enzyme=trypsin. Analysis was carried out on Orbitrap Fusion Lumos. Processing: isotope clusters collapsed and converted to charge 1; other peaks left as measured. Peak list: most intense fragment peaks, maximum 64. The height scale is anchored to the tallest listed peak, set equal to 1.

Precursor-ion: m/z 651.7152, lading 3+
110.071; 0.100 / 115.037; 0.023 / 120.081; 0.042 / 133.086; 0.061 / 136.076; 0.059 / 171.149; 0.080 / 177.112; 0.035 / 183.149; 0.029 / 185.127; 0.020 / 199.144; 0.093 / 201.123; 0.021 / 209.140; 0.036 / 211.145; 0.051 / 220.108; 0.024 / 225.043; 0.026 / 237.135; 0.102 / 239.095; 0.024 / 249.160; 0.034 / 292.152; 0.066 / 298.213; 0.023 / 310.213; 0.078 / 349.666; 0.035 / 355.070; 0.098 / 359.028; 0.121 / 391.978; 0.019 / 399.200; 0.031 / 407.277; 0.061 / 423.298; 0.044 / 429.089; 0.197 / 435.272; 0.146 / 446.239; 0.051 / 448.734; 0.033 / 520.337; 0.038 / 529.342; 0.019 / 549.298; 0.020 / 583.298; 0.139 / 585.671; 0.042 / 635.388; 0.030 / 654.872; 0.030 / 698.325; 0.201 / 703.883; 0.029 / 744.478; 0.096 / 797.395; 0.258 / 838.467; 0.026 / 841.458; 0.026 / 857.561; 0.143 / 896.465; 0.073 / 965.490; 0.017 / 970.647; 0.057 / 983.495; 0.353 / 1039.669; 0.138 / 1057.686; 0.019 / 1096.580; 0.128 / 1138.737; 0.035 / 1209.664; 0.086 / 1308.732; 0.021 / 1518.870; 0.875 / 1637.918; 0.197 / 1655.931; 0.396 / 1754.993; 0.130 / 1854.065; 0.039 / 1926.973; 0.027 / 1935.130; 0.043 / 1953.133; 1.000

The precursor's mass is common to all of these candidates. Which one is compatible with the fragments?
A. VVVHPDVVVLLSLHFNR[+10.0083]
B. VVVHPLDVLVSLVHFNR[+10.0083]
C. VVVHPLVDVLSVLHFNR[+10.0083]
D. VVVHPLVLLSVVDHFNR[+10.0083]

D fits best.

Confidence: 0.99
Interpreted peaks:
mz,ion
110.071,H immonium
120.081,F immonium
171.149,a2
183.149,int. PL-CO
185.127,y1
199.144,b2
201.123,int. LS
209.140,int. VH-CO
211.145,int. PL
237.135,int. VH
292.152,y4 2+
298.213,b3
310.213,int. PLV
349.666,y5 2+
399.200,y6 2+
407.277,a4
423.298,int. PLVL
435.272,b4
446.239,y3
448.734,y7 2+
520.337,b10-H2O 2+
529.342,b10 2+
583.298,y4
585.671,y15 3+
654.872,y11 2+
698.325,y5
744.478,b7
797.395,y6
857.561,b8
896.465,y7
965.490,y8-H2O
970.647,b9
983.495,y8
1039.669,b10-H2O
1057.686,b10
1096.580,y9
1138.737,b11-H2O
1209.664,y10
1308.732,y11
1518.870,y13
1637.918,y14-H2O
1655.931,y14
1754.993,y15
1854.065,y16
1953.133,parent